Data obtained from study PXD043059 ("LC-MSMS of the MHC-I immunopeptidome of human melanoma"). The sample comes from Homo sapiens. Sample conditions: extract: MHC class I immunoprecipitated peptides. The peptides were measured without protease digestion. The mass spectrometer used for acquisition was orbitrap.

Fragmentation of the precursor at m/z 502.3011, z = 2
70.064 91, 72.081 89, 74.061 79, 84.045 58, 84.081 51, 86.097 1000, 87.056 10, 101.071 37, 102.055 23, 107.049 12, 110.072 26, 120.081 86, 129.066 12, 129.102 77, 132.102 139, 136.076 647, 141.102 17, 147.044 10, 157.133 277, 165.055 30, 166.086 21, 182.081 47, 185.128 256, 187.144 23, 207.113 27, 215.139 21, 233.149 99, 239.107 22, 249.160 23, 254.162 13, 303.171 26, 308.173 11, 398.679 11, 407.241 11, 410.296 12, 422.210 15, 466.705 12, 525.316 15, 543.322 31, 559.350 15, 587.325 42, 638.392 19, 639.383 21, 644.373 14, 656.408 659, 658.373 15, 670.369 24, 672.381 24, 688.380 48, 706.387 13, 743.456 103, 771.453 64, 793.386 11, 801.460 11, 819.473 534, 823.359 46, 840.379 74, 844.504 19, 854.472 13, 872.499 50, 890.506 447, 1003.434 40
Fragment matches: 132.102 is y1+ +L; 233.149 is y2+ +T; 559.350 is y5+ +RAV; 656.408 is y6+ +P; 819.473 is y7+ +Y; 890.506 is y8+ +A; 185.128 is b2+ +IA; 672.381 is b6+; 771.453 is b7+ +V; 872.499 is b8+ +T; 215.139 is y2-H2O+; 638.392 is y6-H2O+; 639.383 is y6-NH3+; 801.460 is y7-H2O+; 157.133 is a2+; 743.456 is a7+; 844.504 is a8+; 254.162 is int. PR; 525.316 is int. PRAVT; 70.064 is Imm-P; 72.081 is Imm-V; 74.061 is Imm-T; 86.097 is Imm-L/I; 136.076 is Imm-Y
Possible sequences: {"IAYPRAVTL": "near certain"}
Mods: none; Molecular formula: C47H78N12O12; Calculated monoisotopic mass: 1002.5862 Da; Backbone bonds with an ion: 7 of 8; Source protein: Sodium- and chloride-dependent creatine transporter 1 (SLC6A8, P48029); Residues: 387-395; Stretches of unproven order: R5-A6